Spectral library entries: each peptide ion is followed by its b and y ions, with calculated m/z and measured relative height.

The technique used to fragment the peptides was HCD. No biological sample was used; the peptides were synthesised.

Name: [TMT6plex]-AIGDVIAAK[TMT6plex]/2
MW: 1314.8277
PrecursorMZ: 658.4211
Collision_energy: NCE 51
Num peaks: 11
301.207 69 b1
376.276 16 y1
414.291 14 b2
447.313 11 y2
471.313 9 b3
518.350 10 y3
586.340 100 b4
631.434 3 y4
685.408 13 b5
730.502 1 y5
798.492 4 b6

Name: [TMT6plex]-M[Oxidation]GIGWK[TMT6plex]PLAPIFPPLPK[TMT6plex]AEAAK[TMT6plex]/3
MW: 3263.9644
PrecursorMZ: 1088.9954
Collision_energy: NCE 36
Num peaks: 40
376.276 9 y1
377.206 2 b1
434.227 1 b2
447.313 4 y2
518.350 6 y3
547.311 3 b3
574.339 9 b6^2+
586.874 34 y7^2+
643.416 5 y8^2+
647.393 18 y4
679.407 10 b8^2+
691.942 9 y9^2+
714.926 31 b9^2+
718.430 7 y5
740.469 100 y10^2+
763.452 3 b10^2+
790.412 2 b5
814.003 15 y11^2+
819.994 18 b11^2+
893.528 18 b12^2+
919.071 11 y13^2+
954.590 2 y14^2+
1059.658 5 y16^2+
1075.688 3 y6
1147.670 10 b6
1172.740 41 y7
1238.287 1 y17^2+
1285.824 5 y8
1357.807 3 b8
1359.838 1 y19^2+
1382.877 20 y9
1409.837 2 b20^2+
1428.844 6 b9
1444.890 2 y21^2+
1479.930 42 y10
1626.998 6 y11
1638.981 2 b11
1786.049 2 b12
1837.135 7 y13
1908.172 1 y14

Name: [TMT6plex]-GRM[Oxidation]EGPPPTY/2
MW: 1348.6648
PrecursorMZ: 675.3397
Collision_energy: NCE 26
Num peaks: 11
380.182 28 y3
437.226 33 b6^2+
477.234 100 y4
485.753 67 b7^2+
534.279 39 b8^2+
574.287 56 y5
584.803 89 b9^2+
631.309 39 y6
719.371 61 b4
776.392 28 b5
873.445 22 b6